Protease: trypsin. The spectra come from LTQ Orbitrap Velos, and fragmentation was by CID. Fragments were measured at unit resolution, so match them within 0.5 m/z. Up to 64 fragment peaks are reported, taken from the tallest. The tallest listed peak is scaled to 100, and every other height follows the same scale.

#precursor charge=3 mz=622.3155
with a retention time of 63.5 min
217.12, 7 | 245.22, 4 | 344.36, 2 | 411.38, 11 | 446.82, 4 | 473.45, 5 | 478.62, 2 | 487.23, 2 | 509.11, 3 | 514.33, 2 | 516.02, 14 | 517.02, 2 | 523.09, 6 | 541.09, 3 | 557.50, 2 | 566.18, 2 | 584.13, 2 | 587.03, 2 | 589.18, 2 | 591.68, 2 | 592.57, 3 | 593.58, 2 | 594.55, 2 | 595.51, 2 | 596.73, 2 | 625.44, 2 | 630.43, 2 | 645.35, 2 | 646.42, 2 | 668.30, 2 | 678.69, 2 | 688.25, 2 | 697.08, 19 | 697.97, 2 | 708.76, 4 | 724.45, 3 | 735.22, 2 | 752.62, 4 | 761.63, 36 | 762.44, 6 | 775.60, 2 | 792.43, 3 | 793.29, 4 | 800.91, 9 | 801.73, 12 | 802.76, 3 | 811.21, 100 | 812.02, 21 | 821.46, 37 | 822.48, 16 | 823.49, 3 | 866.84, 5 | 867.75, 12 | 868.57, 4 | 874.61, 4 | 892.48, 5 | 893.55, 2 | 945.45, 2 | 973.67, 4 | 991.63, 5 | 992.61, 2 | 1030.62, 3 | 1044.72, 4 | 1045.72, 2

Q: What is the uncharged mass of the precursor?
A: Neutral mass: 1863.925 Da; formula: (m/z − 1.00728) × 3.

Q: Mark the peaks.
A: 245.22 (b2) | 411.38 (y7^2) | 446.82 (y8^2) | 473.45 (b4) | 523.09 (b10^2) | 625.44 (y5) | 645.35 (b6) | 697.08 (y13^2) | 724.45 (y6) | 761.63 (y14^2) | 811.21 (y15^2) | 821.46 (y7) | 822.48 (y7 iso1) | 867.75 (y16^2) | 874.61 (b8) | 892.48 (y8) | 893.55 (y8 iso1) | 973.67 (b9) | 991.63 (y9) | 992.61 (y9 iso1) | 1044.72 (b10) | 1045.72 (b10 iso1)

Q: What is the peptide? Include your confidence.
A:
  MLVEGDTKVAPVYEGEK - firm